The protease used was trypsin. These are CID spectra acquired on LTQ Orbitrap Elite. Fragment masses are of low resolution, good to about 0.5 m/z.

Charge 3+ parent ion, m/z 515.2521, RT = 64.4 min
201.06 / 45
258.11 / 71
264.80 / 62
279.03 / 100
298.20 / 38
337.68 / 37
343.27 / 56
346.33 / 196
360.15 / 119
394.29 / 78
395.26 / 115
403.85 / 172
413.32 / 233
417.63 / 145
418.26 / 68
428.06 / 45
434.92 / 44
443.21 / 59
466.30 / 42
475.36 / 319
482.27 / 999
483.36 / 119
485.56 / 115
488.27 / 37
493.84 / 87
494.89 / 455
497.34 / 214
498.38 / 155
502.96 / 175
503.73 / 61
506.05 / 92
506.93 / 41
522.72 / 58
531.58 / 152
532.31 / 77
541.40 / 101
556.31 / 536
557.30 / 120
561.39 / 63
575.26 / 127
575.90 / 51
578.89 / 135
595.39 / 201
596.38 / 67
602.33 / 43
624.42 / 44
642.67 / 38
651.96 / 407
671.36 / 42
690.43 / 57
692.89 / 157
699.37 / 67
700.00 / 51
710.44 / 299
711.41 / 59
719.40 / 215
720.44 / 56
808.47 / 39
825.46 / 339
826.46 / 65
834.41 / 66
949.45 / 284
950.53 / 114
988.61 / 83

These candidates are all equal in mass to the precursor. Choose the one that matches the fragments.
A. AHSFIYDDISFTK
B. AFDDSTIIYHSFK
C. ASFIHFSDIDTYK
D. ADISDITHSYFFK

Option A. How many b and y ions does each candidate match? 22 for A, 1 for B, 7 for C and 3 for D.

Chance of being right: 0.99
Fragment matches:
| m/z | ion |
|---|---|
| 298.20 | y5++ |
| 360.15 | b6++ |
| 395.26 | y3 |
| 413.32 | y7++ |
| 417.63 | b7++ |
| 443.21 | b4 |
| 475.36 | b8++ |
| 482.27 | y4 |
| 483.36 | y4 isotope |
| 494.89 | y8++ |
| 556.31 | b5 |
| 557.30 | b5 isotope |
| 575.26 | b10++ |
| 595.39 | y5 |
| 596.38 | y5 isotope |
| 699.37 | b12++ |
| 710.44 | y6 |
| 711.41 | y6 isotope |
| 719.40 | b6 |
| 720.44 | b6 isotope |
| 825.46 | y7 |
| 826.46 | y7 isotope |
| 834.41 | b7 |
| 949.45 | b8 |
| 950.53 | b8 isotope |
| 988.61 | y8 |